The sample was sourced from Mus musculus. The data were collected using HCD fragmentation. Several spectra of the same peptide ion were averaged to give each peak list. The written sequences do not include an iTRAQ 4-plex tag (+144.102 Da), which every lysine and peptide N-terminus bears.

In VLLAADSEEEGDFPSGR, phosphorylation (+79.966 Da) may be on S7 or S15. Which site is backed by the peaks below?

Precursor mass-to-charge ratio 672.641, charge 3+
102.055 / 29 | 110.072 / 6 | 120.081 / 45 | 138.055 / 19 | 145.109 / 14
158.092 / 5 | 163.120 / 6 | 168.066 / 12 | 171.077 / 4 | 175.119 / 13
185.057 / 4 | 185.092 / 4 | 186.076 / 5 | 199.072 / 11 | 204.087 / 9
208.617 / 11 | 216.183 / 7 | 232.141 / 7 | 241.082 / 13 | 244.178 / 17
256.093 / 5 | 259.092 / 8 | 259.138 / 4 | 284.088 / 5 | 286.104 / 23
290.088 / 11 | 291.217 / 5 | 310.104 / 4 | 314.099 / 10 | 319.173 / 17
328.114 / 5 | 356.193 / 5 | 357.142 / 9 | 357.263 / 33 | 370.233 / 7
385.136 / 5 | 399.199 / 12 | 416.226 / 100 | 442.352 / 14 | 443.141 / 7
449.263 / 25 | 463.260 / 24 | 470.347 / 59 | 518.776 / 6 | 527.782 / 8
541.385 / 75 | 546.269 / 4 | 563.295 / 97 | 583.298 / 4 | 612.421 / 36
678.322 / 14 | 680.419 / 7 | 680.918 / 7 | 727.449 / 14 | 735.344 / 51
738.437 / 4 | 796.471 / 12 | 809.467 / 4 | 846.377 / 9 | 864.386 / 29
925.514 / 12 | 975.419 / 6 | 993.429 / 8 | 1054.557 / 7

The site is S7: VLLAADS(ph)EEEGDFPSGR. Modification at S7 explains y4 at 416.226, y5 at 563.295 and y7 at 735.344; modification at S15 does not.

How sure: 99%
What each peak is: imm. E (102.055), imm. F (120.081), tag ion (145.109), y1-NH3 (158.092), y1 (175.119), PS internal (185.092), y4(2+) (208.617), a1 (216.183), y2 (232.141), EE-H2O internal (241.082), b1 (244.178), EE internal (259.092), y3 (319.173), b2 (357.263), y4-NH3 (399.199), y4 (416.226), a3 (442.352), b3 (470.347), b4 (541.385), y5-NH3 (546.269), y5 (563.295), b5 (612.421), y6 (678.322), b6 (727.449), y7 (735.344), b7-H3PO4 (796.471), y8-H2O (846.377), y8 (864.386), b8-H3PO4 (925.514), y9-H2O (975.419), y9 (993.429), b9-H3PO4 (1054.557)